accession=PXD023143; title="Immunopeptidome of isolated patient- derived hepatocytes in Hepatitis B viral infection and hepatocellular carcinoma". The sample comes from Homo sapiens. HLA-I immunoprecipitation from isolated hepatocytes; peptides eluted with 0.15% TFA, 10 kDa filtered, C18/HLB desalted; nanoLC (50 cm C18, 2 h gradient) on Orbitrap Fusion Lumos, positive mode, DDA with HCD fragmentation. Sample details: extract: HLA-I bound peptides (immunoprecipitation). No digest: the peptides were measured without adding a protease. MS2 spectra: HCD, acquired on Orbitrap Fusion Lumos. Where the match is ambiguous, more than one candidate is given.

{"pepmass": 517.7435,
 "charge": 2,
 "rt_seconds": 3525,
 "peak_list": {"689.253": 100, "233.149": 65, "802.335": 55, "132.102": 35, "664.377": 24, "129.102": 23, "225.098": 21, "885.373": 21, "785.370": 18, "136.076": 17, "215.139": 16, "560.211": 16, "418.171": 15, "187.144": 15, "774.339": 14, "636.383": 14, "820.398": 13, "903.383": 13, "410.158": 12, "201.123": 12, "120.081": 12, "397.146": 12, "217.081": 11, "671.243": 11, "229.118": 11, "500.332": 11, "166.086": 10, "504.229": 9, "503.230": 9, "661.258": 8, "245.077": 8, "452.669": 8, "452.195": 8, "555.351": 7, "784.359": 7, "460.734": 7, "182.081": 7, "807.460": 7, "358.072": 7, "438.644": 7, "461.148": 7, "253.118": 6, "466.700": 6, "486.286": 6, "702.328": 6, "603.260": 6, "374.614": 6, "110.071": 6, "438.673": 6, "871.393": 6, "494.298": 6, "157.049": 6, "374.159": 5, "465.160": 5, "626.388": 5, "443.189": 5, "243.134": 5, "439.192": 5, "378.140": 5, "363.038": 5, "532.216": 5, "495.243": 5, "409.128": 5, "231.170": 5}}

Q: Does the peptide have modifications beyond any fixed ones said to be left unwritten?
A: No, none to report.

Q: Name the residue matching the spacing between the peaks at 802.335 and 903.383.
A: The residue mass of threonine (T) is 101.048, which matches the gap of 101.048.

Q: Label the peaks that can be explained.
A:
132.102: y1 +I
233.149: y2 +T
225.098: b2 +SH
397.146: b4 +GD
560.211: b5 +Y
689.253: b6 +E
802.335: b7 +I
903.383: b8 +T
452.195: b8(2+)
215.139: y2-H2O
671.243: b6-H2O
885.373: b8-H2O
443.189: b8-H2O(2+)
532.216: a5
661.258: a6
774.339: a7
243.134: EI internal
465.160: GDYE internal
110.071: Imm-H
136.076: Imm-Y

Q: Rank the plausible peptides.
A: SHGDYEITI
ID confidence: high

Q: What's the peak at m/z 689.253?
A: Ion: b6. m/z: 689.253. Corresponds to the first 6 residues (SHGDYE), charge 1+.

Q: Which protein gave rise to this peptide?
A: Leukemia inhibitory factor receptor (LIFR, P42702), residues 104 to 112.

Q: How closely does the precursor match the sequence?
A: A theoretical m/z of 517.7431 puts the error at +0.8 ppm.

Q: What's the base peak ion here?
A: The annotation at m/z 689.253 is b6, which stands for the first 6 residues (SHGDYE), charge 1+.